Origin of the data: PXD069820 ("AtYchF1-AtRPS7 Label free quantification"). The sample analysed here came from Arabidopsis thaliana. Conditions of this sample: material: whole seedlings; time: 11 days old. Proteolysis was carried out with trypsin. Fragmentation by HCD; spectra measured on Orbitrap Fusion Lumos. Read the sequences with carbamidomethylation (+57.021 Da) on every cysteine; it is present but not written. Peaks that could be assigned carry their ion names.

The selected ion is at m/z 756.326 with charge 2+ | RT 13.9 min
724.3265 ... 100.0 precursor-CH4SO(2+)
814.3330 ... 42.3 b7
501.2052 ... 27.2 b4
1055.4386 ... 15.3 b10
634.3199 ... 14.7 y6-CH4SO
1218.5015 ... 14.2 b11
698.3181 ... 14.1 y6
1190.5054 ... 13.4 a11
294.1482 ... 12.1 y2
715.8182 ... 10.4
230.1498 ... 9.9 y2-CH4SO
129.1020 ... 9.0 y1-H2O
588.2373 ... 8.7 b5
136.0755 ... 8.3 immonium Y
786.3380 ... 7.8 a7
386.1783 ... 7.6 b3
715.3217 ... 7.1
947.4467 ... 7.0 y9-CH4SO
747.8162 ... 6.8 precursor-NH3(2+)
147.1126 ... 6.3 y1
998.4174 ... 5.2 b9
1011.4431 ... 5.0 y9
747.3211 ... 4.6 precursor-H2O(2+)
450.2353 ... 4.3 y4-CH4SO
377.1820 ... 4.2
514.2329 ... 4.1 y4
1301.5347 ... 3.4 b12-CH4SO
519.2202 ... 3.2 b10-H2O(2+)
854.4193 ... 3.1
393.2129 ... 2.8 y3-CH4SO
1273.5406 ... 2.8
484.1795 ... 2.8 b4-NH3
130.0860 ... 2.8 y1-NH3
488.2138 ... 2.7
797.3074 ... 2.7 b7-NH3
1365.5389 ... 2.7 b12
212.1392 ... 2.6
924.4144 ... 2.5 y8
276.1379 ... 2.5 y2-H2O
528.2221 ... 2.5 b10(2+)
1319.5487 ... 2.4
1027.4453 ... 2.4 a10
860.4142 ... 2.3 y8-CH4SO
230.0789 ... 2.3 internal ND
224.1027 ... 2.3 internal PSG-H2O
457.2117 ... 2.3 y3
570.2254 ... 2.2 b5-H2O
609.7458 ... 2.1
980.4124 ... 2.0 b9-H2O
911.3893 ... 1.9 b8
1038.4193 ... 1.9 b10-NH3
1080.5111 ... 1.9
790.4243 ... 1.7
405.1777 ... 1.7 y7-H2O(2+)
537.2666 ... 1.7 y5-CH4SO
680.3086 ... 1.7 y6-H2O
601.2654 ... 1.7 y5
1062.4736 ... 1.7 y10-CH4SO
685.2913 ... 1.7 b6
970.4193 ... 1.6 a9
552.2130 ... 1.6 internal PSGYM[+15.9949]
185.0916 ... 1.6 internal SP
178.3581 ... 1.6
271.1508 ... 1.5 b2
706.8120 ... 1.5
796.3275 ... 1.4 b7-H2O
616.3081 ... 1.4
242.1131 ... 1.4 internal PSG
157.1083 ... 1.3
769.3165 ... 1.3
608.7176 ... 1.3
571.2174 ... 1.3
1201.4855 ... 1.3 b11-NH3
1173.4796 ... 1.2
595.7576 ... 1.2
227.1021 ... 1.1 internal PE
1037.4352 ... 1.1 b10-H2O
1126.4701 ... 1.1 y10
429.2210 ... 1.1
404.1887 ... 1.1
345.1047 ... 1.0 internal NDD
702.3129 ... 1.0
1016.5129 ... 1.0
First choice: RNDDSPEPSGYM[+15.9949]K (confidence 99%)
PTMs: oxidation on M12; Elemental formula: C61H94N18O25S; Explained intensity: 88%; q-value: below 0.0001; Order not shown by the fragments: R1-N2